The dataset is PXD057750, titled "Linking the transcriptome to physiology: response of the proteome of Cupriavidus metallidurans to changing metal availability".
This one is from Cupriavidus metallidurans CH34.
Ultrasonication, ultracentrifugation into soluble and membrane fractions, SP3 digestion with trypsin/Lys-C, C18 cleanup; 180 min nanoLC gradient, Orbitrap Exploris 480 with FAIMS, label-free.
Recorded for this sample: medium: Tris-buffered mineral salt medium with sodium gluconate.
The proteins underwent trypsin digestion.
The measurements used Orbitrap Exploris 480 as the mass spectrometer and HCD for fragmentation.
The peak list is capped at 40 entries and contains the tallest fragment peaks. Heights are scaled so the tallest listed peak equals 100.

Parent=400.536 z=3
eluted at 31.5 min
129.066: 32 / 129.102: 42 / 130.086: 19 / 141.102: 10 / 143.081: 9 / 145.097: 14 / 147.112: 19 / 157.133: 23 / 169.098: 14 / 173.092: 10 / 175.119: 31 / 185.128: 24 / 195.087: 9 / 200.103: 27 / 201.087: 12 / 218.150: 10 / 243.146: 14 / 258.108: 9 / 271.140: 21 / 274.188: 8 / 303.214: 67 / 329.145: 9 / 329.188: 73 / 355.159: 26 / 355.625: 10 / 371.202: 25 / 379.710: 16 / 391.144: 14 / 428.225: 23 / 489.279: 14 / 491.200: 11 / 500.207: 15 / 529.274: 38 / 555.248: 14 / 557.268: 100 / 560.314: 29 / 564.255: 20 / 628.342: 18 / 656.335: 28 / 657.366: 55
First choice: HFVAAFDGHAK
Confidence in the match: 60%
Alternatives: nothing close
Ions assigned: 129.102 (y1-H2O+); 130.086 (y1-NH3+); 147.112 (y1+); 218.150 (y2+)